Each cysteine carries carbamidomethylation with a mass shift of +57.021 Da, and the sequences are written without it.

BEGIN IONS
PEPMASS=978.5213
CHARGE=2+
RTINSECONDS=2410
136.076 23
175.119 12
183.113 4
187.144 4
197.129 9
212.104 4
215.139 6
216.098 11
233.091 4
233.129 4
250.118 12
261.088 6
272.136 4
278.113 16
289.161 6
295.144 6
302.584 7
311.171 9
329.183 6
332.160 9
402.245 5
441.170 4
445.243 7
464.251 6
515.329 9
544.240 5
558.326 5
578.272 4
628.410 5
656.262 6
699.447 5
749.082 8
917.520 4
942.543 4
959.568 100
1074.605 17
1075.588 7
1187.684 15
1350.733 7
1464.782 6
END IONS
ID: ITNYNYLDPYAIILNR
Est. probability: 0.90
Calculated monoisotopic mass: 1955.0153 Da | Order taken from the database: I1-T2, P9-Y10
Ion assignments:
m/z 136.076: imm. Y
m/z 175.119: y1
m/z 187.144: a2
m/z 197.129: b2-H2O
m/z 215.139: b2
m/z 216.098: internal-TN
m/z 250.118: internal-NY-CO
m/z 272.136: y2-NH3
m/z 278.113: internal-NY
m/z 289.161: y2
m/z 311.171: b3-H2O
m/z 329.183: b3
m/z 332.160: internal-PYA
m/z 402.245: y3
m/z 445.243: internal-PYAI
m/z 515.329: y4
m/z 558.326: internal-PYAII
m/z 628.410: y5
m/z 699.447: y6
m/z 942.543: y8-NH3
m/z 959.568: y8
m/z 1074.605: y9
m/z 1187.684: y10
m/z 1350.733: y11
m/z 1464.782: y12

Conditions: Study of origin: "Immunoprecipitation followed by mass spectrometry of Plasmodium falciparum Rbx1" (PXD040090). Sample source (organism): Plasmodium falciparum 3D7. Interaction partners of the Plasmodium falciparum RING-box protein Rbx1 were identified by Myc-Trap immunoprecipitation from parasites episomally expressing myc-tagged PfRbx1. Wild type D10 parasites processed the same way served as the control, with three experiments each. Experimental condition: genotype: episomal PfRbx1-myc expression; treatment: Myc-Trap immunoprecipitation; extract: anti-Myc immunoprecipitate eluate. Proteins were digested with trypsin. How were the spectra acquired? On Q Exactive HF, using HCD.